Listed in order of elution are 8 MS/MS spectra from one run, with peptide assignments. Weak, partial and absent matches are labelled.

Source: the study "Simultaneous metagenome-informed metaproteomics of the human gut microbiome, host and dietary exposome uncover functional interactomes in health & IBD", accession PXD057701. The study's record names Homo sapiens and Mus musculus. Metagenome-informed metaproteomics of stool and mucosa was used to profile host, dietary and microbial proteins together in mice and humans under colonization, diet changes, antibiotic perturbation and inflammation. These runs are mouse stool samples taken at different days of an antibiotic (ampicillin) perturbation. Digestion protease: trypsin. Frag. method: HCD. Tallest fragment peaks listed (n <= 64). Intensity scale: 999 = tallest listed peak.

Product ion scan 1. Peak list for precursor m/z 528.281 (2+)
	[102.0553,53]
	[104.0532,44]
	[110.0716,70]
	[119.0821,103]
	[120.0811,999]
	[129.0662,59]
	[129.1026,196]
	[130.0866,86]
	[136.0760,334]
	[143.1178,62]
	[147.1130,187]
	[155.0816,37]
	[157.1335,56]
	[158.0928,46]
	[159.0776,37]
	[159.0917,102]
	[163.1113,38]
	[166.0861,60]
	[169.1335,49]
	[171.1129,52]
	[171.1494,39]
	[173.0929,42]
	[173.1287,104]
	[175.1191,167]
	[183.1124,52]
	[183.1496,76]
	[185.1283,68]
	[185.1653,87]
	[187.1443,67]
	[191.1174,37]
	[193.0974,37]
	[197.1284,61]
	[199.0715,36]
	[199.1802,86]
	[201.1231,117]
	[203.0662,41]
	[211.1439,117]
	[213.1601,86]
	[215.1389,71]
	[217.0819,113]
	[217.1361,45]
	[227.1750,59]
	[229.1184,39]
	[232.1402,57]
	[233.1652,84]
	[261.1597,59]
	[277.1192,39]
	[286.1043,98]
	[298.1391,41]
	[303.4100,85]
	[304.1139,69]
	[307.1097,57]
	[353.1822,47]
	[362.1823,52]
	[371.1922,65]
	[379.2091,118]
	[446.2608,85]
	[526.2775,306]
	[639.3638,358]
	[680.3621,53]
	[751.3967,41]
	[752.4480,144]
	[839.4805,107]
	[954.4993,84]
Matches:
#1 TS[+27.9949]SILFFGR [medium]
#2 [+27.9949]-TSSILFFGR [very low]
Protein: Squamous cell carcinoma antigen 2 (Scca2, Q9Z2G2)
Fragment ions for the first candidate: 120.0811 = immonium F, 158.0928 = y1-NH3, 173.1287 = int(SI-CO), 175.1191 = y1, 183.1124 = int(SI-H2O), 199.0715 = b2-H2O, 199.1802 = int(IL-CO), 201.1231 = int(SI), 203.0662 = int(S[+27.9949]S), 217.0819 = b2, 227.1750 = int(IL), 232.1402 = y2, 233.1652 = int(LF-CO), 261.1597 = int(LF), 286.1043 = b3-H2O, 304.1139 = b3, 362.1823 = y3-NH3, 379.2091 = y3, 526.2775 = y4, 639.3638 = y5, 752.4480 = y6, 839.4805 = y7, 954.4993 = y8

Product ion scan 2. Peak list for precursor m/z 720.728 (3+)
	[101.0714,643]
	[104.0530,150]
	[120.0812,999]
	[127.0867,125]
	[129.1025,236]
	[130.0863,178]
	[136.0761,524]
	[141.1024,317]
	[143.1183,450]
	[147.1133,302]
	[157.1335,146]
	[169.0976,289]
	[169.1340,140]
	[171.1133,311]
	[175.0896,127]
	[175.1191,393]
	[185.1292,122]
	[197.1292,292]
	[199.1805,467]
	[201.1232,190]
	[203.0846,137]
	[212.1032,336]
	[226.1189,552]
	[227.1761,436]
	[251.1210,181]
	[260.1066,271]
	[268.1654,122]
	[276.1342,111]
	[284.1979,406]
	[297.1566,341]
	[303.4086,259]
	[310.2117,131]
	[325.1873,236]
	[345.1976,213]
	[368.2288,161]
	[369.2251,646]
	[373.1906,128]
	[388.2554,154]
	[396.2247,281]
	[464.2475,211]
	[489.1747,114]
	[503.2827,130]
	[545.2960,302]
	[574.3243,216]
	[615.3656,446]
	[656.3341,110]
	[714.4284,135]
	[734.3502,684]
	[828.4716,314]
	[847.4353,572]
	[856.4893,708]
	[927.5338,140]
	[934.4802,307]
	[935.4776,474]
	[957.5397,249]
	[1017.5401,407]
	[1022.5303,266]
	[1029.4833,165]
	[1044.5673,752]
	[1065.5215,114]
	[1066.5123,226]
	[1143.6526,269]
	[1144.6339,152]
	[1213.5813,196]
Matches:
#1 VPIPAVAEMNPNVNVFVPPR [fairly high]
PTMs: none; Monoisotopic mass: 2159.1561 Da; Backbone bonds with an ion: 9 of 19; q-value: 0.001; Protein: Immunoglobulin heavy constant mu (Ighm, P01872)
Fragment ions: 104.0530 = immonium M, 120.0812 = immonium F, 169.1340 = a2, 175.1191 = y1, 197.1292 = b2, 268.1654 = int(PAV), 310.2117 = b3, 369.2251 = y3, 615.3656 = y5, 714.4284 = y6, 828.4716 = y7, 927.5338 = y8, 1022.5303 = b10

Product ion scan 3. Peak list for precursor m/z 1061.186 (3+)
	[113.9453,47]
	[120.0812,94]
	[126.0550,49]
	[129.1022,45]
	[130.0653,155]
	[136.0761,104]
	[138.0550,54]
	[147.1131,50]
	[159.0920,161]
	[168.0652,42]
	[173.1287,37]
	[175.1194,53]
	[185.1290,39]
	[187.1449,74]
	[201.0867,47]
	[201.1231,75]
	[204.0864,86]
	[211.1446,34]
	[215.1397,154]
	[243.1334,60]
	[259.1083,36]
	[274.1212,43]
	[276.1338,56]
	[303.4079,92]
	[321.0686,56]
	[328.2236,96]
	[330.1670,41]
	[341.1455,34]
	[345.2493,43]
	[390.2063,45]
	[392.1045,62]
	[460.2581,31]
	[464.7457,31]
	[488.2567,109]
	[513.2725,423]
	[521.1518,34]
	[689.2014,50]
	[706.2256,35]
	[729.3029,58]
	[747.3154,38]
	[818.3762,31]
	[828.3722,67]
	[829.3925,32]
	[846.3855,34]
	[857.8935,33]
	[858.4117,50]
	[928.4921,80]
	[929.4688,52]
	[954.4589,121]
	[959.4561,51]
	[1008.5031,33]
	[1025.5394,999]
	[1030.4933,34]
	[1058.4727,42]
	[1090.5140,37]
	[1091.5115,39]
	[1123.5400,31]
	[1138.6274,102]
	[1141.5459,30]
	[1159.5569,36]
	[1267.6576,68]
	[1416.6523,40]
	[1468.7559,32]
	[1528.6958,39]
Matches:
#1 TLLC[+57.0215]PQDTELQDNWSLELPPNVVEGSAR [fairly high]
PTMs: carbamidomethylation on C4; Monoisotopic mass: 3180.5397 Da; Backbone bonds with an ion: 11 of 27; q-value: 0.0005; Protein: Pregnancy zone protein (Pzp, Q61838)
Fragment ions: 159.0920 = immonium W, 173.1287 = int(SL-CO), 175.1194 = y1, 187.1449 = a2, 201.1231 = int(SL), 211.1446 = int(LP), 215.1397 = b2, 243.1334 = int(EL), 274.1212 = int(LC[+57.0215]), 328.2236 = b3, 330.1670 = int(SLE), 341.1455 = int(PQD), 390.2063 = y4, 460.2581 = a4, 464.7457 = y9++, 488.2567 = b4, 513.2725 = y10++, 928.4921 = y9, 1008.5031 = y10-NH3, 1025.5394 = y10, 1030.4933 = a9, 1058.4727 = b9, 1138.6274 = y11, 1267.6576 = y12, 1528.6958 = b13

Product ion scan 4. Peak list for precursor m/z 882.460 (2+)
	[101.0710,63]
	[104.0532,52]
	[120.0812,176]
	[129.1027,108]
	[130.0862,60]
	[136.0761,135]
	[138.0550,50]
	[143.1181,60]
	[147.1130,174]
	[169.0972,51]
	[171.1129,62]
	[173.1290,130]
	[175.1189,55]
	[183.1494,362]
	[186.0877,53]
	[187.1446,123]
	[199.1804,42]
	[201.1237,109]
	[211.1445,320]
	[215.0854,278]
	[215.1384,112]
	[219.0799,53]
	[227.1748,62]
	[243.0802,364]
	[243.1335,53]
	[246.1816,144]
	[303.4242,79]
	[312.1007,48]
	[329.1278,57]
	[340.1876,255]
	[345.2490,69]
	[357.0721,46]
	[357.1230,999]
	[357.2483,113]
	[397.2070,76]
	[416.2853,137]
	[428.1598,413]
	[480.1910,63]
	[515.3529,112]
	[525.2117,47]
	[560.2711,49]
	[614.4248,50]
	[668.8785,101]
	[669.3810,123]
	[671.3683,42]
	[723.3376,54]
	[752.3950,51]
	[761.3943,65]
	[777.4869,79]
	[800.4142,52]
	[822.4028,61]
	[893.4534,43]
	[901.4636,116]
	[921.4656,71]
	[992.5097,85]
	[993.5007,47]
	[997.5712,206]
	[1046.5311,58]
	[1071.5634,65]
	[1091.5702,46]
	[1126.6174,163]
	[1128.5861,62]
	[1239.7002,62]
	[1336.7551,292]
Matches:
#1 C[+39.9949]VNAPLEGYYVVAVVK [medium]
Fragment ions: 129.1027 = y1-H2O, 130.0862 = y1-NH3, 136.0761 = immonium Y, 143.1181 = int(VA-CO), 147.1130 = y1, 169.0972 = int(AP), 171.1129 = int(VA), 183.1494 = int(PL-CO), 186.0877 = int(NA), 211.1445 = int(PL), 215.0854 = a2, 215.1384 = int(LE-CO), 243.0802 = b2, 243.1335 = int(LE), 246.1816 = y2, 329.1278 = a3, 340.1876 = int(PLE), 345.2490 = y3, 357.1230 = b3, 397.2070 = int(PLEG), 416.2853 = y4, 428.1598 = b4, 515.3529 = y5, 525.2117 = b5, 560.2711 = int(PLEGY), 614.4248 = y6, 668.8785 = y12++, 669.3810 = y12++ M+1, 723.3376 = int(PLEGYY), 777.4869 = y7, 997.5712 = y9, 1126.6174 = y10, 1239.7002 = y11, 1336.7551 = y12

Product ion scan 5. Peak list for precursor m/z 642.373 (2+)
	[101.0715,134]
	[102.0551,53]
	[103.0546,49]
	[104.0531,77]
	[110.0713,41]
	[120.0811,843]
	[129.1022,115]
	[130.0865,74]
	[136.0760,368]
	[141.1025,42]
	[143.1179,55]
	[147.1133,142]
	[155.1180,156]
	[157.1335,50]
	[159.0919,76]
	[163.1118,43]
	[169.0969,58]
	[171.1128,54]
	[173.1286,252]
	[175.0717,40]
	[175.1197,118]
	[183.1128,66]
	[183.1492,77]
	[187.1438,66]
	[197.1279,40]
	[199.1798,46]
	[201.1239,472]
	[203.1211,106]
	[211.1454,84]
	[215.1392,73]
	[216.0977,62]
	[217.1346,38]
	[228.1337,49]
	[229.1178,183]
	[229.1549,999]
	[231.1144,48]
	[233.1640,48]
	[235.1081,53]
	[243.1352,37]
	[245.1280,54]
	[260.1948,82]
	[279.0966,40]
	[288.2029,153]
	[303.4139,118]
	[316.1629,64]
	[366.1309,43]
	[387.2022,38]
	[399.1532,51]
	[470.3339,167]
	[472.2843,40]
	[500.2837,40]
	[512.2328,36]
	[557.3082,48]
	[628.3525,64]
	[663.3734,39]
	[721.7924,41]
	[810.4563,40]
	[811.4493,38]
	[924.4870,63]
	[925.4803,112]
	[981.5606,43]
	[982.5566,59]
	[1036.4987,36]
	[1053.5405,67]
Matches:
#1 APFALQVNTLPL [high]
PTMs: none; Monoisotopic mass: 1282.7285 Da; Backbone bonds with an ion: 6 of 11; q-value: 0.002; Protein: Pregnancy zone protein (Pzp, Q61838)
Fragment ions: 101.0715 = immonium Q, 120.0811 = immonium F, 141.1025 = a2, 169.0969 = b2, 211.1454 = y2-H2O, 229.1549 = y2, 316.1629 = b3, 387.2022 = b4, 500.2837 = b5, 557.3082 = int(PFALQ), 628.3525 = b6, 924.4870 = b9-H2O, 925.4803 = b9-NH3

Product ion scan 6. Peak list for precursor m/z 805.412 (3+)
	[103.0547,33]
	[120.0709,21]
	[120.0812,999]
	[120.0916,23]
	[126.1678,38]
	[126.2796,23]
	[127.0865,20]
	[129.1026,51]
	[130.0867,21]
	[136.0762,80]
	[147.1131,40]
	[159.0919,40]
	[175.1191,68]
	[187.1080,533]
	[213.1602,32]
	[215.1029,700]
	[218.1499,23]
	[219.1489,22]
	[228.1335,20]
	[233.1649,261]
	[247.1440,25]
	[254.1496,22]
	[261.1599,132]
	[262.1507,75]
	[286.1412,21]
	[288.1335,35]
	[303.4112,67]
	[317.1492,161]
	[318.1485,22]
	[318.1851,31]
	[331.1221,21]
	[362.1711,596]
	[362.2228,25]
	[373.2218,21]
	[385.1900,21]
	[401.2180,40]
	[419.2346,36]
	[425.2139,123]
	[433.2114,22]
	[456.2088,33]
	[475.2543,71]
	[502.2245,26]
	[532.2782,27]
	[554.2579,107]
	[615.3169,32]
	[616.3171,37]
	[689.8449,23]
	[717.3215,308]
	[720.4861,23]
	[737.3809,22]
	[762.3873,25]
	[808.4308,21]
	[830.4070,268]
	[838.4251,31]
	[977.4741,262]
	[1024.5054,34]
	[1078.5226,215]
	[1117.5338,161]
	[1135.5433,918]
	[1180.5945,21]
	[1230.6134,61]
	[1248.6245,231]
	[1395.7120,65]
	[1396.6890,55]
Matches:
#1 MAYLSIPGTAEVGVWTYNLEAK selected as M+1 [medium]
Fragment ions: 129.1026 = y1-H2O, 130.0867 = y1-NH3, 136.0762 = immonium Y, 147.1131 = y1, 159.0919 = immonium W, 218.1499 = y2, 737.3809 = y6, 838.4251 = y7, 1024.5054 = y8, 1180.5945 = y10

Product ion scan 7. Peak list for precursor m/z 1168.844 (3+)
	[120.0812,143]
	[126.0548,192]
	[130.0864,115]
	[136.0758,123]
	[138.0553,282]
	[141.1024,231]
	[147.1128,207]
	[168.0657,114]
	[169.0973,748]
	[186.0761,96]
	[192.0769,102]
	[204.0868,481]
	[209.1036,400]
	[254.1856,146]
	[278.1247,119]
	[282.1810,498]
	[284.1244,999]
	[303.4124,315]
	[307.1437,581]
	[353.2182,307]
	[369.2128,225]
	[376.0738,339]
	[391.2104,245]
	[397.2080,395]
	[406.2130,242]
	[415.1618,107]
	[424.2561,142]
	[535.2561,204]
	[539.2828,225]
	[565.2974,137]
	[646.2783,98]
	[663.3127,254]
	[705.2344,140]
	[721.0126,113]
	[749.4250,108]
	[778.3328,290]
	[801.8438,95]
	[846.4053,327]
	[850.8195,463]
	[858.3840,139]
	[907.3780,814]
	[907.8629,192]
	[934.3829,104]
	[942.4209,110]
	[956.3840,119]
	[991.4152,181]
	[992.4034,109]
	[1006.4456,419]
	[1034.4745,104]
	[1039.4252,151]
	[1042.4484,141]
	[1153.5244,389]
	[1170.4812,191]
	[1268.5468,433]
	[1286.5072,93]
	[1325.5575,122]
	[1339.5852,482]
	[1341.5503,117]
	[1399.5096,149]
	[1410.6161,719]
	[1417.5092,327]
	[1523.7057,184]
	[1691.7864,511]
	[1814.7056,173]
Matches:
#1 AHC[+47.9847]LSEVEHDTM[+15.9949]PADLPAIAADFVEDQEVC[+57.0215]K [medium]
#2 AHC[+47.9847]LSEVEH[+15.9949]DTMPADLPAIAADFVEDQEVC[+57.0215]K [very low]
Fragment ions for the first candidate: 120.0812 = immonium F, 130.0864 = y1-NH3, 141.1024 = int(PA-CO), 147.1128 = y1, 169.0973 = int(PA), 209.1036 = b2, 282.1810 = int(LPA), 284.1244 = int(PAD), 307.1437 = y2, 353.2182 = int(PAIA), 397.2080 = int(PADL), 406.2130 = y3, 424.2561 = int(PAIAA), 535.2561 = y4, 539.2828 = int(PAIAAD), 565.2974 = int(PADLPA), 646.2783 = y5-NH3, 663.3127 = y5, 778.3328 = y6, 846.4053 = y15++, 850.8195 = b15++, 907.3780 = y7, 991.4152 = b18++, 1006.4456 = y8, 1153.5244 = y9, 1268.5468 = y10, 1339.5852 = y11, 1399.5096 = b12-H2O, 1410.6161 = y12, 1523.7057 = y13, 1691.7864 = y15

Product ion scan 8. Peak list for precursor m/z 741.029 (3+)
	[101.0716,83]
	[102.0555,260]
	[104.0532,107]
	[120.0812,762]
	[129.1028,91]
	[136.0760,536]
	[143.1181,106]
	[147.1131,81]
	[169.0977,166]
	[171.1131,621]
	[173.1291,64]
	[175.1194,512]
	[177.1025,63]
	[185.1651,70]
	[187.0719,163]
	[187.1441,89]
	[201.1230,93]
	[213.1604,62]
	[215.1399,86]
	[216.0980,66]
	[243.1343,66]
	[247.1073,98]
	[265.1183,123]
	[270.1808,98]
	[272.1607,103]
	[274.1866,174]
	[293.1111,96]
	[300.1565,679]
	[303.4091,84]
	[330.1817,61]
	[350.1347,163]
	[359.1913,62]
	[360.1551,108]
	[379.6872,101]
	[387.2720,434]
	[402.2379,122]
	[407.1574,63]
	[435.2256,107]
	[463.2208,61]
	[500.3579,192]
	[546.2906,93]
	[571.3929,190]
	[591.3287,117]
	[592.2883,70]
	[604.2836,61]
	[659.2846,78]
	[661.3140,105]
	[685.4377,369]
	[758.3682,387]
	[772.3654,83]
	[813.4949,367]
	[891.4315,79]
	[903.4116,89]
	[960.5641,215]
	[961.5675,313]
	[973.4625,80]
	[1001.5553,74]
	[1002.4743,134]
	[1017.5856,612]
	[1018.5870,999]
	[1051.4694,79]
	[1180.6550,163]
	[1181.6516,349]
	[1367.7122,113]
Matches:
#1 PAMPFDLMVFVTNPDGSPASK [high]
PTMs: none; Monoisotopic mass: 2220.0595 Da; Backbone bonds with an ion: 11 of 20; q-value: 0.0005; Protein: Complement C3 (C3, P01027)
Fragment ions: 104.0532 = immonium M, 120.0812 = immonium F, 129.1028 = y1-H2O, 147.1131 = y1, 169.0977 = b2, 379.6872 = y8++, 402.2379 = y4, 546.2906 = y6, 659.2846 = b6, 661.3140 = y7, 758.3682 = y8, 772.3654 = b7, 903.4116 = b8, 973.4625 = y10, 1002.4743 = b9